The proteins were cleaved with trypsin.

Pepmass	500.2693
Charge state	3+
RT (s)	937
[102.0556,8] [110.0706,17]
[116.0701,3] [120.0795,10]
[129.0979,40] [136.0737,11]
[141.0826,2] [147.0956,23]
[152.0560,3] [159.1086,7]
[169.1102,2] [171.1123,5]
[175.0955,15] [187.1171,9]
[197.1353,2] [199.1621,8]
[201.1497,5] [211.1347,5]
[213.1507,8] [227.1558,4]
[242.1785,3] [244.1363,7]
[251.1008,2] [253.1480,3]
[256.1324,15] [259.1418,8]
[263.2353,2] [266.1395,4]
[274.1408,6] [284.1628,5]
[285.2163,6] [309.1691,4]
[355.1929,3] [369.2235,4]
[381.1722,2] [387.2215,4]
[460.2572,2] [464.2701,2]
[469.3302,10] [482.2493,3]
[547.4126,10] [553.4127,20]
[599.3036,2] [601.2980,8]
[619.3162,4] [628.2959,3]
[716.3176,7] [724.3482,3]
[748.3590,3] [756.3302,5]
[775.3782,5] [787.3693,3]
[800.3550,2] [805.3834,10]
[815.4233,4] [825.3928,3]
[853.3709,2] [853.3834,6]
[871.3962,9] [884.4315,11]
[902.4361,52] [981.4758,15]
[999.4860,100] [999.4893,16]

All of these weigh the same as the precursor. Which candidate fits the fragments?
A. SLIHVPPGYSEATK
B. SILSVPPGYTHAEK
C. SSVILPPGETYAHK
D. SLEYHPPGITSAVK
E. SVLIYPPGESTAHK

Option C.

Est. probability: 0.99
What each peak is: 902.4361 (y(8)) | 110.0706 (immonium H) | 999.4893 (y(9)) | 256.1324 (b(3)-H2O) | 981.4758 (y(9)-H2O) | 136.0737 (immonium Y) | 884.4315 (y(8)-H2O) | 805.3834 (y(7)) | 102.0556 (immonium E) | 601.2980 (y(5)-H2O) | 274.1408 (b(3)) | 387.2215 (b(4)) | 619.3162 (y(5)) | 787.3693 (y(7)-H2O) | 748.3590 (y(6))